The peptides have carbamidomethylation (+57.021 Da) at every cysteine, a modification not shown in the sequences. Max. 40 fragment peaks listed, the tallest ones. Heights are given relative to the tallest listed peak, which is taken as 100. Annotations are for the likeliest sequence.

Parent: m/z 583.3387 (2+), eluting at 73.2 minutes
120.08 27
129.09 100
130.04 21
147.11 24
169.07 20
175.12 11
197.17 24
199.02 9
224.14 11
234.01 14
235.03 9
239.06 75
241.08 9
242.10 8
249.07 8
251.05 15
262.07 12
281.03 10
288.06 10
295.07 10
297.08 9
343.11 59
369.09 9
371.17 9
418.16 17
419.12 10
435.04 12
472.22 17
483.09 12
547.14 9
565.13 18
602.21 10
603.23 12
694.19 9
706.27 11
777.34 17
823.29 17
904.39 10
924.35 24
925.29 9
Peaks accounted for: nothing assigned
Plausible peptides: no peptide assigned

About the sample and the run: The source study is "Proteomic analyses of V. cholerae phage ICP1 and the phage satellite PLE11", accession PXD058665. The study covers Vibrio cholerae O1 biovar El Tor str. N16961 and Vibrio phage ICP1_2006_E. Recorded for this sample: strain: ICP1_2006_Dha_E deltaCRISPR deltacas2-3; material: purified ICP1 virions; genotype: PLE-negative host; treatment: infection with ICP1_2006_Dha_E deltaCRISPR deltacas2-3 at MOI 2.5. Proteins were digested with trypsin. Peptides were fragmented with HCD and the spectra were recorded on Orbitrap Fusion Lumos. Expect fragment mass errors of up to 0.5 m/z.